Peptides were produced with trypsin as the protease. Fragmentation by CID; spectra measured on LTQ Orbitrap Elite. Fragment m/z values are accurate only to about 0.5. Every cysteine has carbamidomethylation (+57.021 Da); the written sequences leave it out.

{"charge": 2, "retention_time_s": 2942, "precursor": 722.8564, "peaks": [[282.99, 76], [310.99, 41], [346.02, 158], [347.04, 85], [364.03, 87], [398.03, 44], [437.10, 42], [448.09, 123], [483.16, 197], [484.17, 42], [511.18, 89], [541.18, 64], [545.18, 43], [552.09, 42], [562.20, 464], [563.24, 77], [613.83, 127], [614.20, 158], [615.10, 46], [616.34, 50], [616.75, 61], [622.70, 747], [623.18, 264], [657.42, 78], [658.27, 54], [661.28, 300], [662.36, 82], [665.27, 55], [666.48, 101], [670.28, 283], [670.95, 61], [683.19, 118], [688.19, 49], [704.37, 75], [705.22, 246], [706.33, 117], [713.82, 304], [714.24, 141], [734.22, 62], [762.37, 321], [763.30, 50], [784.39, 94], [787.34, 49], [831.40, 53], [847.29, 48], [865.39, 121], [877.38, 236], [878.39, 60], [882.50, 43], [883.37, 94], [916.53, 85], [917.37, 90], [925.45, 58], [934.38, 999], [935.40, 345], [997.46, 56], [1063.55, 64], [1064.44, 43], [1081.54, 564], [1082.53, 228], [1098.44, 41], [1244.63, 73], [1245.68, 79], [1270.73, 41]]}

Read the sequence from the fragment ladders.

The precursor sits at m/z 722.8564 with charge 2+, so the neutral mass is 1443.698 Da.

For the y series, read from the C-terminus and start from water plus a proton (19.018):
y ion 448.09: +429.07 = a gap, not read here
y ion 562.20: +114.11 = N
y ion 661.28: +99.08 = V
y ion 762.37: +101.09 = T
y ion 877.38: +115.01 = D
y ion 934.38: +57.00 = G
y ion 1081.54: +147.16 = F
y ion 1244.63: +163.09 = Y
Final y -> MH+: 200.08 = possibly A + E, or L/I + S, or T + V

b series, N-terminal residue first, counted from a proton (1.007):
b ion 364.03: +363.02 = a gap, not read here
b ion 511.18: +147.15 = F
b ion 683.19: +172.01 = possibly A + T, or D + G
b ion 784.39: +101.20 = T
b ion 883.37: +98.98 = V
b ion 997.46: +114.09 = N
b ion 1098.44: +100.98 = T
Remainder from the last b ion to MH+ minus water: 328.25 = a gap, not read here

The steps fix {200.08}YFGDTVNT{328.25}, where a mass stands for residues that they leave open.

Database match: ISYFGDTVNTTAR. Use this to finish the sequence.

200.08 = IS (calculated 200.116)
328.25 = TAR (calculated 328.186)
Peptide mass: 1443.699 Da (calculated).

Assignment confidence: 0.99
Peak assignments:
  448.09 y4+
  562.20 y5+
  661.28 y6+
  762.37 y7+
  877.38 y8+
  934.38 y9+
  1081.54 y10+
  541.18 y10++
  1244.63 y11+
  622.70 y11++
  666.48 y12++
  364.03 b3+
  511.18 b4+
  683.19 b6+
  784.39 b7+
  883.37 b8+
  997.46 b9+
  1098.44 b10+
  545.18 y5-NH3+
  917.37 y9-NH3+
  1063.55 y10-H2O+
  613.83 y11-H2O++
  346.02 b3-H2O+
  665.27 b6-H2O+
  865.39 b8-H2O+
  483.16 a4+
  713.82 precursor-H2O++
  563.24 y5+ M+1
  662.36 y6+ M+1
  763.30 y7+ M+1
  878.39 y8+ M+1
  935.40 y9+ M+1
  1082.53 y10+ M+1